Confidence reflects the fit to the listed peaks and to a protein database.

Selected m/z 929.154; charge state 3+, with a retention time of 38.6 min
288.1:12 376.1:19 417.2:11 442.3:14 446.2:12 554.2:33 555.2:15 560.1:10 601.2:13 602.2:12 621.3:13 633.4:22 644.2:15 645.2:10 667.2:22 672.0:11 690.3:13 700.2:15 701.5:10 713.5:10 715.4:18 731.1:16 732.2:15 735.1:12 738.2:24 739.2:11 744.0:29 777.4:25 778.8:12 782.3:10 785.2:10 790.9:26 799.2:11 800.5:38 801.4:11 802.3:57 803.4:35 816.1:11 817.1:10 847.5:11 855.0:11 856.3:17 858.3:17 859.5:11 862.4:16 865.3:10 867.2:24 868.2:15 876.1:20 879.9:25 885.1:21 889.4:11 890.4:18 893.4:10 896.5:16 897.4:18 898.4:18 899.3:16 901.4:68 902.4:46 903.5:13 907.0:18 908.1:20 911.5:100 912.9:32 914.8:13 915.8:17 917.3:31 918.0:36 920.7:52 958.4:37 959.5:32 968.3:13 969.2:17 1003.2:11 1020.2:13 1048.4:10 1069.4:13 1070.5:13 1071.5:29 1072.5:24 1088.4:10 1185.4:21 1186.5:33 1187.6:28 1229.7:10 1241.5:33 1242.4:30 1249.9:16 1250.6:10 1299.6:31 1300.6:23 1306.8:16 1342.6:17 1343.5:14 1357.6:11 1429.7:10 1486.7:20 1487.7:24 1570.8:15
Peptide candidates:
1. [+229.1629]-VLSDSAVGIDLGSTGDTTEALHELR, 99%
Modified residues: a TMT 6/10/11-plex tag on the N-terminus; Monoisotopic mass: 2784.4344 Da; Share of listed intensity explained: 43%; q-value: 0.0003; Species: Homo sapiens
Matched peaks:
* 288.1 = y2
* 417.2 = y3
* 554.2 = y4
* 667.2 = y5
* 738.2 = y6
* 867.2 = y7
* 968.3 = y8
* 1069.4 = y9
* 1241.5 = y11
* 621.3 = y11^2
* 1342.6 = y12
* 672.0 = y12^2
* 1429.7 = y13
* 715.4 = y13^2
* 1486.7 = y14
* 744.0 = y14^2
* 800.5 = y15^2
* 914.8 = y17^2
* 644.2 = b4
* 802.3 = b6
* 901.4 = b7
* 958.4 = b8
* 1186.5 = b10
* 1299.6 = b11
* 1185.4 = b22^2
* 1071.5 = b9 or y21^2
* 555.2 = y4 M+1
* 739.2 = y6 M+1
* 803.4 = b6 M+1
* 868.2 = y7 M+1
* 902.4 = b7 M+1
* 1187.6 = b10 M+1
* 1242.4 = y11 M+1
* 1300.6 = b11 M+1
* 1343.5 = y12 M+1

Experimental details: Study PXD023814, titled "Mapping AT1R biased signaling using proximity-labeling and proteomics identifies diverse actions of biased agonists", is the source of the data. The sample under study is from Homo sapiens. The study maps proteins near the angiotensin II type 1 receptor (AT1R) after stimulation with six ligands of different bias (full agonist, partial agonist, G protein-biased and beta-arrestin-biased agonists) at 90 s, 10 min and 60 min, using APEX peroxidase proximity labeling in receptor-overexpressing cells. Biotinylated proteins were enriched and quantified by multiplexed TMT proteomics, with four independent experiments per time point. Peptides were produced with trypsin as the protease. Note that fragmentation was by CID. MS2 resolution: low (0.5 m/z tolerance).